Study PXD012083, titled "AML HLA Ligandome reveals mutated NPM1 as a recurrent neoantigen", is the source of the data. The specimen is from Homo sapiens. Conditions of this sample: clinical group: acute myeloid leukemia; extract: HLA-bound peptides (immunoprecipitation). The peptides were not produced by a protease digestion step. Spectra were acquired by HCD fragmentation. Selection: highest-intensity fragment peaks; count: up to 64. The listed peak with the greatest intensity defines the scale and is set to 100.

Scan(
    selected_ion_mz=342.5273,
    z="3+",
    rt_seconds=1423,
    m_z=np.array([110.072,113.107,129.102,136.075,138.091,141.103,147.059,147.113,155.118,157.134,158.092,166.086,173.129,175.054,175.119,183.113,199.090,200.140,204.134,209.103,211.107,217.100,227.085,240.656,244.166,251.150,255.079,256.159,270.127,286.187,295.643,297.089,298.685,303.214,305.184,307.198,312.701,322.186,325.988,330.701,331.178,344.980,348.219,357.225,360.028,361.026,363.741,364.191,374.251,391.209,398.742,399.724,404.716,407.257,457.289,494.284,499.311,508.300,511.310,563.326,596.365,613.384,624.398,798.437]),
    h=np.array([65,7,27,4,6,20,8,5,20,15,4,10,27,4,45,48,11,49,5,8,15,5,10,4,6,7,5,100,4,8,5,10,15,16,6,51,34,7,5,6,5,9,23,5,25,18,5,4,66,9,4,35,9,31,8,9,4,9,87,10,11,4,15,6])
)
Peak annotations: 175.12 -> y1 | 303.21 -> y2 | 374.25 -> y3 | 511.31 -> y4 | 256.16 -> y4 2+ | 624.40 -> y5 | 312.70 -> y5 2+ | 348.22 -> y6 2+ | 798.44 -> y7 | 399.72 -> y7 2+ | 158.09 -> y1-NH3 | 286.19 -> y2-NH3 | 357.23 -> y3-NH3 | 494.28 -> y4-NH3 | 391.21 -> y7-NH3 2+ | 211.11 -> b2-NH3 | 200.14 -> a2 | 147.06 -> CA-CO internal | 175.05 -> CA internal | 209.10 -> HA internal | 217.10 -> LC internal | 251.15 -> IH internal | 322.19 -> AIH internal | 110.07 -> immonium H
Best candidate: NLCAIHAKR
Probability: 99%
Formula: C43H76N16O11S; Precursor mass error: +0.1 ppm; Explained intensity: 56%; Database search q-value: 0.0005; Neutral mass: 1024.560 Da; Stretches of unproven order: N1-L2